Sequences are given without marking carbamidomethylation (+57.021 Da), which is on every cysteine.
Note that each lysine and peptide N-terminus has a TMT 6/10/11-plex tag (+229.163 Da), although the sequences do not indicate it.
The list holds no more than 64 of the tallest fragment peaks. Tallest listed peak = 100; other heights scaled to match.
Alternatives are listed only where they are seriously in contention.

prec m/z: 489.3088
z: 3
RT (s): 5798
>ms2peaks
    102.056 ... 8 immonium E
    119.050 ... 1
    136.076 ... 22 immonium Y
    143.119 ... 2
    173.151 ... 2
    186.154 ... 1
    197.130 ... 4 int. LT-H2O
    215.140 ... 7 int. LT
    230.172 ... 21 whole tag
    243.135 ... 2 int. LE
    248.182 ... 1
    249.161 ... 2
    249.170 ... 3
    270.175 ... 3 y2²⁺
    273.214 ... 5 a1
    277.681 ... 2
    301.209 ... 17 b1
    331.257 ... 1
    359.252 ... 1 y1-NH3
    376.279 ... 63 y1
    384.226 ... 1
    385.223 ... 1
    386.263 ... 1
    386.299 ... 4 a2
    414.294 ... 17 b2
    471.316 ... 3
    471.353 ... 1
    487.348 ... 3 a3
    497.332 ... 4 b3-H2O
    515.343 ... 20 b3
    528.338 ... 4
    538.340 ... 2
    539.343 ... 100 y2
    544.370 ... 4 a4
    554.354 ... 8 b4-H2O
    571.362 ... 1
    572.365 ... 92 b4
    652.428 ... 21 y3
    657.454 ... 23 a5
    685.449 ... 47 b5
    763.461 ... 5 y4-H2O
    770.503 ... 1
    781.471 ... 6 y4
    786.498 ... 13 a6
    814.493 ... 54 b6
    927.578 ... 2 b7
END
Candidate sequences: {"ALTGLEIYK": 0.99}
Mods: only the fixed ones
Elemental formula: C63[13C]8H118N12[15N]2O18
Precursor error: +6.0 ppm
Intensity explained: 95%
Source protein: CO dehydrogenase/acetyl-CoA synthase delta subunit, TIM barrel (Dhaf_2796, B8FXA1)
Residues: 2-10
Taxon: Desulfitobacterium hafniense
Measured neutral mass: 1464.905 Da

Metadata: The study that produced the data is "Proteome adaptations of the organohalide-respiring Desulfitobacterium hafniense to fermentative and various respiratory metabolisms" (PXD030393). The sample comes from Desulfitobacterium hafniense DCB-2. Proteolysis was carried out with trypsin. Fragmentation by HCD; spectra measured on Orbitrap Fusion Lumos.